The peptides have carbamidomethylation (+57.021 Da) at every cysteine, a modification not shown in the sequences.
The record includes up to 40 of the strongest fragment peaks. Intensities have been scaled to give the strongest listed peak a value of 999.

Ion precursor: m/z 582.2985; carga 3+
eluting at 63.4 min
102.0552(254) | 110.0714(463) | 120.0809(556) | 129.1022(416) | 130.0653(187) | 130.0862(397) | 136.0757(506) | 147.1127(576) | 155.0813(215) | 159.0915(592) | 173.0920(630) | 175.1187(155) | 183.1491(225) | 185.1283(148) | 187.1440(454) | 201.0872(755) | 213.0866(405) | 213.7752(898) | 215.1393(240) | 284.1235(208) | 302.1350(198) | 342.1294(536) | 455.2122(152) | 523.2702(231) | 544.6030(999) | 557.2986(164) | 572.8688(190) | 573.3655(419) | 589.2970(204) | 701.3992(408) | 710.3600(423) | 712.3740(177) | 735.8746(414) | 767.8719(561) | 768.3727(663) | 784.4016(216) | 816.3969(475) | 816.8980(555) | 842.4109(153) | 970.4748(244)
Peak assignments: y14^3 544.6030; y13^2 iso1 768.3727; y1 147.1127; y13^2 767.8719; y14^2 iso1 816.8980; y14^2 816.3969; y12^2 710.3600; y1-H2O 129.1022; y13-CH4SO^2 735.8746; y1-NH3 130.0862; imm E 102.0552; a2 183.1491; y14-CH4SO^2 784.4016; y10^2 589.2970; y10-CH4SO^2 557.2986; b4 455.2122
Best hit: IPDEIIDM[+15.9949]VREEAAK
Confidence in the match: probable
Mods: oxidation on M8; Error: +1.4 ppm; Share of listed intensity explained: 43%; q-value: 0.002; From protein: U6 snRNA-associated Sm-like protein LSm4 (Lsm4, Q9QXA5); Neutral mass: 1743.874 Da

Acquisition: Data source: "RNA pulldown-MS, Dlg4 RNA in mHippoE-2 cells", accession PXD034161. This one is from Mus musculus. Proteins were cut into peptides with trypsin. Run on Q Exactive HF.